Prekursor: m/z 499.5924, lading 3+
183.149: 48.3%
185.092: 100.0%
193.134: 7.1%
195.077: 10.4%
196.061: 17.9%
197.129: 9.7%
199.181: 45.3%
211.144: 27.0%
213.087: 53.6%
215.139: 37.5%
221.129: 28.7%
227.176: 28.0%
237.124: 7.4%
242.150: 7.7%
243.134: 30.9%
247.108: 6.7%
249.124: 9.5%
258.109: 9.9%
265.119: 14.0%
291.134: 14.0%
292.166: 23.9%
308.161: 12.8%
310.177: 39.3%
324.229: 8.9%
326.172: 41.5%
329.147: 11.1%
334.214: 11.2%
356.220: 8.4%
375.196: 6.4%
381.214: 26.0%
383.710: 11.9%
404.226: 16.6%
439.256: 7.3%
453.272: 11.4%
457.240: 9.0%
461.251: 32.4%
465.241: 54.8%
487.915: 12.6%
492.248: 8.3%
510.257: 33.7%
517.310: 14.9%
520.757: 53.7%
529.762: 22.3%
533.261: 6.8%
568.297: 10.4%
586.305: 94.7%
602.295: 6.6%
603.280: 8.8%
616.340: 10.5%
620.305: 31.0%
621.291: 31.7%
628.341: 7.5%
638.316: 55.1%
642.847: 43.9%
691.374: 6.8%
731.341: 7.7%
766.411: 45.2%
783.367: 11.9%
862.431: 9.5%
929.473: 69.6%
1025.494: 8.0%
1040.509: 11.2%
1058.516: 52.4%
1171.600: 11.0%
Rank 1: DPLLEYKQEAYK
How sure: 0.99
Precursor mass error: -0.3 ppm
Protein's organism: Chlorobaculum tepidum
Order not fixed by the main ion series: Y11-K12
What each peak is:
183.149: 48.3% = int(PL-CO)
185.092: 100.0% = a2
193.134: 7.1% = ?
195.077: 10.4% = b2-H2O
196.061: 17.9% = ?
197.129: 9.7% = ?
199.181: 45.3% = int(LL-CO)
211.144: 27.0% = int(PL)
213.087: 53.6% = b2
215.139: 37.5% = int(LE-CO)
221.129: 28.7% = ?
227.176: 28.0% = int(LL)
237.124: 7.4% = ?
242.150: 7.7% = ?
243.134: 30.9% = int(LE)
247.108: 6.7% = ?
249.124: 9.5% = ?
258.109: 9.9% = int(QE)
265.119: 14.0% = ?
291.134: 14.0% = ?
292.166: 23.9% = y2-H2O
308.161: 12.8% = b3-H2O
310.177: 39.3% = y2
324.229: 8.9% = int(PLL)
326.172: 41.5% = b3
329.147: 11.1% = int(QEA)
334.214: 11.2% = ?
356.220: 8.4% = int(LLE)
375.196: 6.4% = y6-NH3++
381.214: 26.0% = y3
383.710: 11.9% = y6++
404.226: 16.6% = ?
439.256: 7.3% = b4
453.272: 11.4% = int(PLLE)
457.240: 9.0% = int(KQEA)
461.251: 32.4% = y11+++
465.241: 54.8% = y7++
487.915: 12.6% = ?
492.248: 8.3% = y4-H2O
510.257: 33.7% = y4
517.310: 14.9% = ?
520.757: 53.7% = y8-H2O++
529.762: 22.3% = y8++
533.261: 6.8% = ?
568.297: 10.4% = b5
586.305: 94.7% = y9++
602.295: 6.6% = ?
603.280: 8.8% = ?
616.340: 10.5% = int(PLLEY)
620.305: 31.0% = y5-H2O
621.291: 31.7% = y5-NH3
628.341: 7.5% = ?
638.316: 55.1% = y5
642.847: 43.9% = y10++
691.374: 6.8% = y11++
731.341: 7.7% = ?
766.411: 45.2% = y6
783.367: 11.9% = ?
862.431: 9.5% = ?
929.473: 69.6% = y7
1025.494: 8.0% = ?
1040.509: 11.2% = y8-H2O
1058.516: 52.4% = y8
1171.600: 11.0% = y9

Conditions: Sample from Chlorobaculum tepidum TLS. Conditions of this sample: material: extracellular sulfur globules; time: 40 hours post incubation. Enzymatic digestion was performed using trypsin. Fragmentation technique: HCD.